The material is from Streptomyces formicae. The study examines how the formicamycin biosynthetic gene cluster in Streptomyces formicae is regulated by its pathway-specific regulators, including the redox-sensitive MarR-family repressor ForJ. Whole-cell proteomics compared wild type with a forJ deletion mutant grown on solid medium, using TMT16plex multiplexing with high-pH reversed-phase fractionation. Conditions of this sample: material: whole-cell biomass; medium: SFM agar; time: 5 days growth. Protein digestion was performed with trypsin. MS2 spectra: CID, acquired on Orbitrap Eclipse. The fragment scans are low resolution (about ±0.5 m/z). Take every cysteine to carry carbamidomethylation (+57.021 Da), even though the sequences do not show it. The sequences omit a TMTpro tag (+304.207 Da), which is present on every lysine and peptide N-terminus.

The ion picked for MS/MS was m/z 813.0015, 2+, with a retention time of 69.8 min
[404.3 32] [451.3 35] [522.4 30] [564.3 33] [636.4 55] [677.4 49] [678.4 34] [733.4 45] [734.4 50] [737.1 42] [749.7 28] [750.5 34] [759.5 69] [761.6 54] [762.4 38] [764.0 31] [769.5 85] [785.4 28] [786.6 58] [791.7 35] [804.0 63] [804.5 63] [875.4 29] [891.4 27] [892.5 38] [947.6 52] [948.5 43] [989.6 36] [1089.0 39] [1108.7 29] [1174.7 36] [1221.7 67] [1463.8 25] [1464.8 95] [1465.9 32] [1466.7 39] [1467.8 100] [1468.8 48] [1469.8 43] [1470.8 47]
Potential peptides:
- VLTDAAINAK as its M+1 isotope: 90%
PTMs: only the fixed ones | Chemical formula: C60[13C]14H128N14[15N]4O21 | Intensity explained: 19% | Bonds covered: 7 of 9 | Order taken from the database: L2-D4
Fragment assignments:
[404.3 32](b1) [451.3 35](y1) [522.4 30](y2) [564.3 33](?) [636.4 55](y3) [677.4 49](?) [678.4 34](?) [733.4 45](b4) [734.4 50](?) [737.1 42](?) [749.7 28](y4) [750.5 34](?) [759.5 69](?) [761.6 54](?) [762.4 38](?) [764.0 31](?) [769.5 85](?) [785.4 28](?) [786.6 58](?) [791.7 35](?) [804.0 63](?) [804.5 63](b5) [875.4 29](b6) [891.4 27](y6) [892.5 38](?) [947.6 52](?) [948.5 43](?) [989.6 36](?) [1089.0 39](?) [1108.7 29](?) [1174.7 36](?) [1221.7 67](?) [1463.8 25](?) [1464.8 95](?) [1465.9 32](?) [1466.7 39](?) [1467.8 100](?) [1468.8 48](?) [1469.8 43](?) [1470.8 47](?)